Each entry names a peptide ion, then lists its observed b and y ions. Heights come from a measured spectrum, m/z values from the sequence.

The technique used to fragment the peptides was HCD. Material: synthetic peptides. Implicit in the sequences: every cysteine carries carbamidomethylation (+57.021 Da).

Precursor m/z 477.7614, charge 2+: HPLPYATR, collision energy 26
(175.12 6) "y1"
(235.12 50) "b2"
(276.17 1) "y2"
(304.16 22) "y5(2+)"
(304.66 5) "b5(2+)"
(347.20 1) "y3"
(348.20 11) "b3"
(360.71 3) "y6(2+)"
(409.23 39) "y7(2+)"
(445.26 1) "b4"
(510.27 2) "y4"
(607.32 100) "y5"
(608.32 25) "b5"
(679.36 1) "b6"
(720.40 38) "y6"
(780.40 2) "b7"
(817.46 96) "y7"

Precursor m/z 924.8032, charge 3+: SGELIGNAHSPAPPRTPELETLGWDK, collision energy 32
(145.06 17) "b2"
(147.11 20) "y1"
(262.14 30) "y2"
(274.10 100) "b3"
(387.19 63) "b4"
(448.22 14) "y3"
(500.27 10) "b5"
(505.24 31) "y4"
(557.29 3) "b6"
(618.32 7) "y5"
(671.34 3) "b7"
(719.37 12) "y6"
(742.37 9) "b8"
(771.40 2) "y13(2+)"
(819.93 34) "y14(2+)"
(855.45 5) "y15(2+)"
(879.43 14) "b9"
(903.97 42) "y16(2+)"
(906.46 4) "b18(2+)"
(947.49 42) "y17(2+)"
(961.50 5) "y8"
(966.46 14) "b10"
(1016.02 21) "y18(2+)"
(1027.52 8) "b20(2+)"
(1051.54 8) "y19(2+)"
(1078.04 5) "b21(2+)"
(1108.56 9) "y20(2+)"
(1134.55 12) "b12"
(1134.58 12) "b22(2+)"
(1137.07 65) "y21(2+)"
(1163.10 7) "b23(2+)"
(1187.59 7) "y10"
(1193.61 18) "y22(2+)"
(1250.15 4) "y23(2+)"
(1313.65 4) "b25(2+)"
(1638.85 4) "y14"
(1806.94 6) "y16"

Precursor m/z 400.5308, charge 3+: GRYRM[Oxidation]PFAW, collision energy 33
(205.10 100) "y1"
(214.13 5) "b2"
(267.15 21) "b4(2+)"
(276.13 13) "y2"
(340.67 43) "b5(2+)"
(377.19 2) "b3"
(462.73 63) "b7(2+)"
(498.25 31) "b8(2+)"
(533.29 3) "b4"
(924.45 2) "b7"

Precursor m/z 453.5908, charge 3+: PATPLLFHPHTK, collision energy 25
(147.11 23) "y1"
(169.10 61) "b2"
(248.16 19) "y2"
(270.14 37) "b3"
(310.17 17) "y5(2+)"
(383.70 27) "y6(2+)"
(439.25 18) "b8(2+)"
(440.25 44) "y7(2+)"
(480.28 18) "b5"
(482.27 64) "y4"
(545.31 100) "y9(2+)"
(595.84 75) "y10(2+)"
(631.36 44) "y11(2+)"
(766.40 40) "y6"
(879.48 12) "y7"

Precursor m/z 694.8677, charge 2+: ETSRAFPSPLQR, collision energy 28
(175.12 45) "y1"
(438.71 4) "b8(2+)"
(474.23 16) "b4"
(513.31 11) "y4"
(545.27 7) "b5"
(579.82 8) "y10(2+)"
(630.35 100) "y11(2+)"
(692.34 26) "b6"
(697.40 54) "y6"
(844.47 24) "y7"
(876.42 21) "b8"
(915.50 29) "y8"
(1086.56 17) "b10"
(1214.62 31) "b11"